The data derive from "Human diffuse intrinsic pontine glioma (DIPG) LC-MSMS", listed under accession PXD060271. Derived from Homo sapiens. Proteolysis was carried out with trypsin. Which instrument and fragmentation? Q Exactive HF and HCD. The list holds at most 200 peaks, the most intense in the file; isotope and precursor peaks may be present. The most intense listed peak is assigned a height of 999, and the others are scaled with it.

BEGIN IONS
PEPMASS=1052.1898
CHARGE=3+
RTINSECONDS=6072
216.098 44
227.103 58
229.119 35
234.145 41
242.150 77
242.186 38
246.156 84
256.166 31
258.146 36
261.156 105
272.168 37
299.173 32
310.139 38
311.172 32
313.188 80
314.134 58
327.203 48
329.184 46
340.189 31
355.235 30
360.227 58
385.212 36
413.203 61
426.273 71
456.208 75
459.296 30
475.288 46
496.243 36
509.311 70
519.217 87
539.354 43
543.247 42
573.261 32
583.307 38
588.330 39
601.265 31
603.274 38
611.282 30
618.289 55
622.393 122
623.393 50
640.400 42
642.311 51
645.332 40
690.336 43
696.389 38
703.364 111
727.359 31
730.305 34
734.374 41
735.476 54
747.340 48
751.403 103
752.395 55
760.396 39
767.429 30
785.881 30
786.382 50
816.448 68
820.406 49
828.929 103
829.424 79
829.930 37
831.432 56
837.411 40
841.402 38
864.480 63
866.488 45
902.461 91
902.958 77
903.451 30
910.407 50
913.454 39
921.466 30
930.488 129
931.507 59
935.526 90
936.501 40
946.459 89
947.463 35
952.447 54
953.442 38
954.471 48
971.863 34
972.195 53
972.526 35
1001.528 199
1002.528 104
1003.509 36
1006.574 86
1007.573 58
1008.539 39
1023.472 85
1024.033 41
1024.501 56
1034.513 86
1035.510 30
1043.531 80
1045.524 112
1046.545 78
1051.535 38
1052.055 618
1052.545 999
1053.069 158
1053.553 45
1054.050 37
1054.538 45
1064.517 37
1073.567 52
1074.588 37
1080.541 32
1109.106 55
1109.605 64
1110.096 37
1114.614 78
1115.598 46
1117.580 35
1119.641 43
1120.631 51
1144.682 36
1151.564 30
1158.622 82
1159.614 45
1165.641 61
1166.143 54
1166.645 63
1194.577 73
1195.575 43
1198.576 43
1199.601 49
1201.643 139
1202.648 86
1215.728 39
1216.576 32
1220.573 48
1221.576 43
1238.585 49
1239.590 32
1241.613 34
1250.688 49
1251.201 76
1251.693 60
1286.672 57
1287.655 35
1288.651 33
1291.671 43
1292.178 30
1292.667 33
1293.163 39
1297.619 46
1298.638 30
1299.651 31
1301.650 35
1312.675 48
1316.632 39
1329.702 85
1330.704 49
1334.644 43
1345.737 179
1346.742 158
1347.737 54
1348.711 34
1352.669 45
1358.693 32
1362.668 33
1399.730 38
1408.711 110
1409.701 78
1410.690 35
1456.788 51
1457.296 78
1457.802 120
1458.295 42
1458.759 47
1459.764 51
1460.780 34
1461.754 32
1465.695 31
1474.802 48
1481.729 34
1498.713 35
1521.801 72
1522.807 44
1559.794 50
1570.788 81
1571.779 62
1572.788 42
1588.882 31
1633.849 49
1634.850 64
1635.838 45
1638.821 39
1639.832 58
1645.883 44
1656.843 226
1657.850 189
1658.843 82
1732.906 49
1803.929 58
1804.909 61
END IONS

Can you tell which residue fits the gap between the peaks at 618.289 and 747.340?
The difference is 129.051, which corresponds to glutamate (E), residue mass 129.043.

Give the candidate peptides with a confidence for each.
ADFNAVEYINTLFPTEQSLANIDEVVNK (high)

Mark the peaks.
261.16 [y2]; 299.17 [internal LAN]; 311.17 [internal INT-H2O]; 313.19 [internal VVN]; 329.18 [internal INT]; 360.23 [y3]; 456.21 [internal PTEQ]; 459.30 [y4]; 519.22 [b5]; 588.33 [y5]; 601.27 [b6-NH3]; 618.29 [b6]; 703.36 [y6]; 730.31 [b7-NH3]; 747.34 [b7]; 816.45 [y7]; 820.41 [y15-NH3^2]; 828.93 [y15^2]; 829.42 [y15^2 isotope]; 829.93 [y15^2 2nd isotope]; 902.46 [y16^2]; 902.96 [y16^2 isotope]; 910.41 [b8]; 913.45 [y8-NH3]; 930.49 [y8]; 1001.53 [y9]; 1002.53 [y9 isotope]; 1023.47 [b9]; 1114.61 [y10]; 1201.64 [y11]; 1202.65 [y11 isotope]; 1220.57 [b11-H2O]; 1221.58 [b11-H2O isotope]; 1238.59 [b11]; 1239.59 [b11 isotope]; 1312.68 [y12-NH3]; 1329.70 [y12]; 1330.70 [y12 isotope]; 1334.64 [b12-NH3]; 1458.76 [y13]; 1459.76 [y13 isotope]; 1460.78 [y13 2nd isotope]; 1498.71 [b13]; 1559.79 [y14]; 1638.82 [y15-H2O]; 1639.83 [y15-NH3]; 1656.84 [y15]; 1657.85 [y15 isotope]; 1658.84 [y15 2nd isotope]; 1803.93 [y16]

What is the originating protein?
Vacuolar protein sorting-associated protein 53 homolog (VPS53, Q5VIR6), residues 40 to 67.